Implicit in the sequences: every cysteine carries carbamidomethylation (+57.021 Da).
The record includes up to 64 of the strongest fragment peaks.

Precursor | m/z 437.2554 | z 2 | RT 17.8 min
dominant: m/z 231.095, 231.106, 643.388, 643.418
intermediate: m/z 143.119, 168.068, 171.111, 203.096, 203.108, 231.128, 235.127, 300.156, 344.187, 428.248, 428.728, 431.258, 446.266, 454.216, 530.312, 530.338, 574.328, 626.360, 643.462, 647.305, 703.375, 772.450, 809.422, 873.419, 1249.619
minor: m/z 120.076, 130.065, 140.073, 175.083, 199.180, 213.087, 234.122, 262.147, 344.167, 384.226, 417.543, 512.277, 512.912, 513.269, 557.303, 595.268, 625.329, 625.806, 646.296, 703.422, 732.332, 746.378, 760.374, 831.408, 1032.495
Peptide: TEIVNGIK [moderate, 80%]
Assignments: 203.108 -> a2; 213.087 -> b2-H2O; 231.095 -> b2; 344.187 -> b3; 384.226 -> internal IVNG; 428.248 -> precursor-H2O 2+; 431.258 -> y4; 530.338 -> y5; 557.303 -> b5; 643.418 -> y6; 772.450 -> y7

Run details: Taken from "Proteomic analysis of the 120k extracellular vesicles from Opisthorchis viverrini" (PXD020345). Species of origin: Opisthorchis viverrini. Conditions of this sample: material: 120k extracellular vesicles from adult worm excretory/secretory products; medium: RPMI 1640 with 1% glucose; fraction: gel slice 1. Digestion enzyme: trypsin. Acquired on TripleTOF 6600.